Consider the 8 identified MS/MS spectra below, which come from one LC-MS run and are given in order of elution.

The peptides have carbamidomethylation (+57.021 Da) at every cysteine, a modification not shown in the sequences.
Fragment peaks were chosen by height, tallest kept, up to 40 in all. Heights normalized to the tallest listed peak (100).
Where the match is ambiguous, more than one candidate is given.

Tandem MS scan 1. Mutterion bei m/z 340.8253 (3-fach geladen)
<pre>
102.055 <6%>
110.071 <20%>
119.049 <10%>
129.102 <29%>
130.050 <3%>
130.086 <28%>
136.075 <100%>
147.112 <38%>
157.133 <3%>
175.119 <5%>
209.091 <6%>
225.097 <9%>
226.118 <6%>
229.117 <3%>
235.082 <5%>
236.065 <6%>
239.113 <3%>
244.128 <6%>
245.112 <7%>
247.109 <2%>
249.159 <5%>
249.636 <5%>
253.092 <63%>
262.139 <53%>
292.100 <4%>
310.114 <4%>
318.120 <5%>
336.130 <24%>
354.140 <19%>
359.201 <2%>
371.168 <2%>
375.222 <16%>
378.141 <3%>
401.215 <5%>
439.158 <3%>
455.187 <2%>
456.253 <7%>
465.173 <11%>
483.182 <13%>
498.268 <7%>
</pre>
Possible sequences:
* DHTEYIDK | very strong, 99%
Modified residues: none
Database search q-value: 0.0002
From protein: Glutaconate CoA-transferase subunit A (HMPREF9195_01431, A0AA87NU66)
Residues: 288-295
Fragment assignments:
102.055	E immonium
110.071	H immonium
129.102	y1-H2O
130.086	y1-NH3
136.075	Y immonium
147.112	y1
225.097	a2
229.117	int(ID)
235.082	b2-H2O
239.113	int(HT)
244.128	y2-H2O
245.112	y2-NH3
253.092	b2
262.139	y2
336.130	b3-H2O
354.140	b3
375.222	y3
455.187	a4
465.173	b4-H2O
483.182	b4

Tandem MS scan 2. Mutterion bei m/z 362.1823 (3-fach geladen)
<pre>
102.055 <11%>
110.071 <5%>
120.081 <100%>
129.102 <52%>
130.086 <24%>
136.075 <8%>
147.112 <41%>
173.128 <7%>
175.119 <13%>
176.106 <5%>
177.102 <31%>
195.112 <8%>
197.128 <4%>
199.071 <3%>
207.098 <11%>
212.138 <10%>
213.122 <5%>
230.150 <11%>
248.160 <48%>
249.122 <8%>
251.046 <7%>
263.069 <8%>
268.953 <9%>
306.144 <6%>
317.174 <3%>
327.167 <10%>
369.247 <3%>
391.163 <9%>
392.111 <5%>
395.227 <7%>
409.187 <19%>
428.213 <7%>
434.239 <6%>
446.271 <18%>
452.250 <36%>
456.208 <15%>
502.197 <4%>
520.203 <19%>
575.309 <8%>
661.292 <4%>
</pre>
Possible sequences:
* KM[Oxidation]DELGFTK | very strong, 99%
Modified residues: oxidation on M2
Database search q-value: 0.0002
From protein: Peptidase M20 dimerisation domain-containing protein (HMPREF9195_00458, A0AA87TFN8)
Residues: 46-54
Fragment assignments:
102.055	E immonium
120.081	F immonium
129.102	y1-H2O
130.086	y1-NH3
147.112	y1
212.138	b2-CH4SO
230.150	y2-H2O
248.160	y2
249.122	int(FT)
263.069	int(M[Oxidation]D)
306.144	int(GFT)
327.167	b3-CH4SO
391.163	b3
392.111	int(M[Oxidation]DE)
395.227	y3
434.239	y4-H2O
452.250	y4
456.208	b4-CH4SO
502.197	b4-H2O
520.203	b4

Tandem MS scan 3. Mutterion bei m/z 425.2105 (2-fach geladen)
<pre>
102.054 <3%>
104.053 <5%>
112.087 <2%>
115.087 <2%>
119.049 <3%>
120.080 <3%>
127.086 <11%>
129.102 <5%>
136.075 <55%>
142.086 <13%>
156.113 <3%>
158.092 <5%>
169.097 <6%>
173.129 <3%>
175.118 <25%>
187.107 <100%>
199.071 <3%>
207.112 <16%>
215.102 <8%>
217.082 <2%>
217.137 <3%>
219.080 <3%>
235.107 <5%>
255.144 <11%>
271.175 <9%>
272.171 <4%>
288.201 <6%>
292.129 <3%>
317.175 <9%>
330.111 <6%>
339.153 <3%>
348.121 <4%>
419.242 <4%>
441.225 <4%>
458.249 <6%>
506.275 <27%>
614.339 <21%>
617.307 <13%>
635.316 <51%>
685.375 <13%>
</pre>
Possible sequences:
* DVESMIR | very strong, 99%
Modified residues: none
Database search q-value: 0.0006
Fragment assignments:
102.054	E immonium
104.053	M immonium
112.087	R-NH3 immonium
158.092	y1-NH3
175.118	y1
187.107	a2
199.071	int(ES-H2O)
215.102	b2
217.082	int(ES)
219.080	int(SM)
271.175	y2-NH3
288.201	y2
330.111	int(ESM-H2O)
348.121	int(ESM)
419.242	y3
506.275	y4
617.307	y5-H2O
635.316	y5
Probable second peptide in the scan: YAGVWPR (2+, m/z 424.72): b2 235.107, y2 272.171, b3 292.129, y3 458.249, y5 614.339, y6 685.375

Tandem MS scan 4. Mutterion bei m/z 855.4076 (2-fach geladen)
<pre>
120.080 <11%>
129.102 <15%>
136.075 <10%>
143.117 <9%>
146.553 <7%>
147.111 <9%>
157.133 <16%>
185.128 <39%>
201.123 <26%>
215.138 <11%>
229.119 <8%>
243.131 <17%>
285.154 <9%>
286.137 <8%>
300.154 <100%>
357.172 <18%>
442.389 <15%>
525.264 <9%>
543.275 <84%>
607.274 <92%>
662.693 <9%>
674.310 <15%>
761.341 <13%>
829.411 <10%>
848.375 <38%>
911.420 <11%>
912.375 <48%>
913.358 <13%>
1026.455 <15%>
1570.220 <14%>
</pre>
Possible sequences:
* LADLGNTISSMPSM[Oxidation]EK | strong, 90%
Modified residues: oxidation on M14
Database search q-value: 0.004
From protein: OmpA-like domain-containing protein (HMPREF9195_01566, A0AA87NPI7)
Residues: 67-82
Fragment assignments:
129.102	y1-H2O
147.111	y1
157.133	a2
185.128	b2
201.123	int(IS)
215.138	int(TI)
229.119	int(DL)
285.154	int(LGN)
286.137	int(DLG)
300.154	b3
357.172	int(ADLG)
543.275	y5-CH4SO
607.274	y5
674.310	y6-CH4SO
761.341	y7-CH4SO
848.375	y8-CH4SO
912.375	y8

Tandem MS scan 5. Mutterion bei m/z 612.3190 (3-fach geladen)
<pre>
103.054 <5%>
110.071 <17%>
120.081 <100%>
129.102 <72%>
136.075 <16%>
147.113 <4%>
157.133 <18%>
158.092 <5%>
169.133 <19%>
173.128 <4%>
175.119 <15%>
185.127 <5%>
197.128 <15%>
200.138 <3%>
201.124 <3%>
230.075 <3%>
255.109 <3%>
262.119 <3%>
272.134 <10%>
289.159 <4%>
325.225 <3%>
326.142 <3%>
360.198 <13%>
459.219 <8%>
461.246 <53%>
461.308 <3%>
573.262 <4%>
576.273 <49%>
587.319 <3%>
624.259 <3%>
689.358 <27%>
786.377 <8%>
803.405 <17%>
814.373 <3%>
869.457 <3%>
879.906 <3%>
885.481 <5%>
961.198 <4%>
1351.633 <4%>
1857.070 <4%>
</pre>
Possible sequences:
* ALKPVFDNFNLDTANR | very strong, 99%
Modified residues: none
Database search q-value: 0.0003
From protein: Uncharacterized protein (HMPREF9195_00803, A0AA87NV08)
Residues: 41-56
Fragment assignments:
120.081	F immonium
157.133	a2
158.092	y1-NH3
175.119	y1
185.127	b2
197.128	b4-NH3++
230.075	int(DN)
262.119	int(NF)
272.134	y2-NH3
289.159	y2
325.225	int(KPV)
360.198	y3
461.246	y4
573.262	int(PVFDN)
576.273	y5
689.358	y6
786.377	y7-NH3
803.405	y7
885.481	b8

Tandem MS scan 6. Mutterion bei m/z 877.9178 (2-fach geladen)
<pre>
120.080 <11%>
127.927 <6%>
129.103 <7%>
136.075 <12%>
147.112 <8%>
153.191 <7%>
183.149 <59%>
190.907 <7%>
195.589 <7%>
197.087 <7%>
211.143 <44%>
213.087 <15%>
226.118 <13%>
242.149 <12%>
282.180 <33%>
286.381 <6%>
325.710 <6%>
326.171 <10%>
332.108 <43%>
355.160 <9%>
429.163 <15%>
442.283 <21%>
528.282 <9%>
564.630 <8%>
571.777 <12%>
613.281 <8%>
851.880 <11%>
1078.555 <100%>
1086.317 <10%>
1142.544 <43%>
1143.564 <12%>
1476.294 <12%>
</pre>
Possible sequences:
* TDDPLAPQEM[Oxidation]LFSFK | strong, 90%
Modified residues: oxidation on M10
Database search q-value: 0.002
From protein: M18 family aminopeptidase (HMPREF9195_01583, A0AA87NQY1)
Residues: 134-148
Fragment assignments:
120.080	F immonium
129.103	y1-H2O
147.112	y1
282.180	int(PLA)
326.171	int(DPL)
332.108	b3
355.160	int(PQE)
429.163	b4
528.282	y4
571.777	y9++
613.281	b6
1078.555	y9-CH4SO
1142.544	y9

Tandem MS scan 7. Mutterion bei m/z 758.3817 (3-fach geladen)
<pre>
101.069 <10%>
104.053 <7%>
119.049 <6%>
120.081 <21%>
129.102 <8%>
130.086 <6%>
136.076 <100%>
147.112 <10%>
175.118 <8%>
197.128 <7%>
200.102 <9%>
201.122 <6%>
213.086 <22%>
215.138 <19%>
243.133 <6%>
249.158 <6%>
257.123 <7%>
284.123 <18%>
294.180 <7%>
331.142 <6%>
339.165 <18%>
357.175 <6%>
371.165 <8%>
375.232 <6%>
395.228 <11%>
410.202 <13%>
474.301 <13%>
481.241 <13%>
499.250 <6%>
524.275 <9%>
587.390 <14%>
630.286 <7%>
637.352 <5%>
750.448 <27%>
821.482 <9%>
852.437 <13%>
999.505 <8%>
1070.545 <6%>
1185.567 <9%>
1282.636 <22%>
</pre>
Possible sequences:
* GSDGSYIVTGLDADTAYIVTVR | strong, 90%
Modified residues: none
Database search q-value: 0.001
From protein: Fibronectin type-III domain-containing protein (HMPREF9195_00674, A0AA87NW58)
Residues: 92-113
Fragment assignments:
136.076	Y immonium
175.118	y1
357.175	int(GLDA)
375.232	y3
474.301	y4
587.390	y5
750.448	y6
821.482	y7

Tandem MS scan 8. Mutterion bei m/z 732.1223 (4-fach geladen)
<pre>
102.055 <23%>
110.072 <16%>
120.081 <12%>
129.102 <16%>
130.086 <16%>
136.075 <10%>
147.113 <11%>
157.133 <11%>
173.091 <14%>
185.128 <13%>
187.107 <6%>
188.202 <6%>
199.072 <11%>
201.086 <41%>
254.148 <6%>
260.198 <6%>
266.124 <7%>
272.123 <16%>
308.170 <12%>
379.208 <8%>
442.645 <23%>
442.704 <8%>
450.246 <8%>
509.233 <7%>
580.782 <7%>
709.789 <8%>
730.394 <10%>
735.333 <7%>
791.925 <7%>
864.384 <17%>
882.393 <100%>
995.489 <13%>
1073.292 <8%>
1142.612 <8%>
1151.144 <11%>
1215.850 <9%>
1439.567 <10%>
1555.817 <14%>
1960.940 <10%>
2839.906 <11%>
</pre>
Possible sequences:
* LGHAATDSEIAEALSMSVEEFHQVLLK | strong, 90%
Modified residues: none
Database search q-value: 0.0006
From protein: FliA/WhiG family RNA polymerase sigma factor (HMPREF9195_00323, A0AA87NTE3)
Residues: 125-151
Fragment assignments:
102.055	E immonium
110.072	H immonium
120.081	F immonium
129.102	y1-H2O
130.086	y1-NH3
147.113	y1
157.133	int(IA-CO)
173.091	int(AT)
185.128	int(IA)
187.107	int(SV)
201.086	int(AE)
260.198	y2
266.124	int(HQ)
272.123	int(AEA)
308.170	b3
379.208	b4
450.246	b5
730.394	y12++
735.333	b8-H2O
864.384	b9-H2O
882.393	b9
995.489	b10
1142.612	y9

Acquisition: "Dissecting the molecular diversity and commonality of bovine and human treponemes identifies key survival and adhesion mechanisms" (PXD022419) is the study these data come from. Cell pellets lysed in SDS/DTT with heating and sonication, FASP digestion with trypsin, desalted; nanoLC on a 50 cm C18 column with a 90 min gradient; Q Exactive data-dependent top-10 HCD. Experimental condition: material: cell pellet. Proteins were cut into peptides with trypsin. Note that the instrument was Q Exactive.